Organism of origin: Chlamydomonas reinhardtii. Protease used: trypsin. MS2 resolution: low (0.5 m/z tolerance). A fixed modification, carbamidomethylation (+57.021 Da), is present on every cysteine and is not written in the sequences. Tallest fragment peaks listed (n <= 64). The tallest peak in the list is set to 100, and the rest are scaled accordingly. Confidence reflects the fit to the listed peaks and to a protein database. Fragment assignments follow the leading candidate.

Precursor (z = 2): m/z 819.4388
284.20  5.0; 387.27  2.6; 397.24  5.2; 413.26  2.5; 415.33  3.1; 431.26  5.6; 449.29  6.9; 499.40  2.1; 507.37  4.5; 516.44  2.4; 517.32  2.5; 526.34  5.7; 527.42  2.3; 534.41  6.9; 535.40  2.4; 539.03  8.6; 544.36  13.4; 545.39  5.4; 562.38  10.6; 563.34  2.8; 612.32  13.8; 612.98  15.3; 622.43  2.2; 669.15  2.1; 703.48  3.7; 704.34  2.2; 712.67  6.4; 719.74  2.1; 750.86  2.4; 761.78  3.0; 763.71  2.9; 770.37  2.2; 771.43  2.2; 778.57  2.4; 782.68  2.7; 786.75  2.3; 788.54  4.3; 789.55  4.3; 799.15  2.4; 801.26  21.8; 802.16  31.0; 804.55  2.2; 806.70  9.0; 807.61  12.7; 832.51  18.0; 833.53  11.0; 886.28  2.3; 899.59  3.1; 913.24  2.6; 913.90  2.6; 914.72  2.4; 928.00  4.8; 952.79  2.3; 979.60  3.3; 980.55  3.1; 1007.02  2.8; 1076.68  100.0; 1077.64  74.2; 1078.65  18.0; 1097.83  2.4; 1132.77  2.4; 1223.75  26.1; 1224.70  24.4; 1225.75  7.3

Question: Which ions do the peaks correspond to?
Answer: [(284.20, "b3-H2O+"), (387.27, "a4+"), (415.33, "b4+"), (507.37, "y4+"), (534.41, "a5+"), (539.03, "y9++"), (544.36, "b5-H2O+"), (562.38, "b5+"), (563.34, "b5+ iso1"), (612.32, "y10++"), (622.43, "y5+"), (778.57, "a7+"), (788.54, "b7-H2O+"), (806.70, "b7+"), (832.51, "y7+"), (833.53, "y7+ iso1"), (979.60, "y8+"), (1076.68, "y9+"), (1077.64, "y9+ iso1"), (1223.75, "y10+"), (1224.70, "y10+ iso1")]

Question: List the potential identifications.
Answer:
* ITSIFPFPLDGFQR (prob. 99%)